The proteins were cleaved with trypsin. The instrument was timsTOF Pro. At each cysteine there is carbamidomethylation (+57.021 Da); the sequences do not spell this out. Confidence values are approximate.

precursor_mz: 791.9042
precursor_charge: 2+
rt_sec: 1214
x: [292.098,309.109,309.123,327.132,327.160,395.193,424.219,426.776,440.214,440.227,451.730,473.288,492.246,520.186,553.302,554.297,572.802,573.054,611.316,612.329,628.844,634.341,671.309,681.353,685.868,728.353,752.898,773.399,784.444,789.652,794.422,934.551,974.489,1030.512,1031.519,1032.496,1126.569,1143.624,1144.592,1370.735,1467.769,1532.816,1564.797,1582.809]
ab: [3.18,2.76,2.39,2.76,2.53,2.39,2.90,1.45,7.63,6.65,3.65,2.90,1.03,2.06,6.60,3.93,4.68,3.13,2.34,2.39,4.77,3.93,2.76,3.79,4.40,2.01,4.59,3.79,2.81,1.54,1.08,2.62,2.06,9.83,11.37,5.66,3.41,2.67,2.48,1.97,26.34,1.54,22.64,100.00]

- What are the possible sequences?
  DPNIIGAEHYNIAR, near certain, 99%

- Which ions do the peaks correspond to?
  309.123 is b3-H2O, 327.132 is b3, 440.214 is b4, 451.730 is y7^2, 473.288 is y4, 553.302 is b5, 628.844 is y11^2, 681.353 is b7, 685.868 is y12^2, 773.399 is y6, 1030.512 is y9, 1031.519 is y9 M+1, 1126.569 is y10-NH3, 1370.735 is y12, 1467.769 is y13, 1582.809 is parent

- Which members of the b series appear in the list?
  b3, b4, b5 and b7.